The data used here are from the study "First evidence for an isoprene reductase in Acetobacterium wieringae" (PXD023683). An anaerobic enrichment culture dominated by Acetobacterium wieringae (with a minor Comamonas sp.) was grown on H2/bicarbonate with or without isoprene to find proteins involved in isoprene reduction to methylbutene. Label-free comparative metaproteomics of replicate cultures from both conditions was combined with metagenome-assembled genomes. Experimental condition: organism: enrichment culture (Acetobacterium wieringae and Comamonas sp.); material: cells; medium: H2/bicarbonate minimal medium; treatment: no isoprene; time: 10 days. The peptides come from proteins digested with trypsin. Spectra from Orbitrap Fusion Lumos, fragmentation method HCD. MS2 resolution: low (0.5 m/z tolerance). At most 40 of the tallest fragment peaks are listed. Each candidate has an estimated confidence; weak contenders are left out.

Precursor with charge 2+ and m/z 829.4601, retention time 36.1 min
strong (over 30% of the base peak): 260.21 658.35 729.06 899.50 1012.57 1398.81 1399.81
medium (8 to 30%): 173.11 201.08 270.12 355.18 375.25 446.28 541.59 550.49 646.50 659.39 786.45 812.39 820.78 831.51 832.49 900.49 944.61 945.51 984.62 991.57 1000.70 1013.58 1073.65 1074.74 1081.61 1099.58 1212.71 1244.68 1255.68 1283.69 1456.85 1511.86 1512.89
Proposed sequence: IRDTGDAGLISLADLK [very high, 99%]
Monoisotopic mass: 1656.9046 Da
Intensity explained: 70%
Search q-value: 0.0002
Measured neutral mass: 1656.906 Da
Order taken from the database: I1-R2, D3-D6, A7-G8
Fragment assignments:
y2 260.21
y3 375.25
y4 446.28
y6 646.50
y10 1000.70
b2 270.12
b6 658.35
b8 786.45
b9 899.50
b10 1012.57
b11 1099.58
b11++ 550.49
b12 1212.71
b13 1283.69
b14 1398.81
b15 1511.86
b11-H2O 1081.61
y13-H2O or a13 1255.68
precursor-H2O++ 820.78
b6 isotope 659.39
b9 isotope 900.49
b10 isotope 1013.58
b14 isotope 1399.81
b15 isotope 1512.89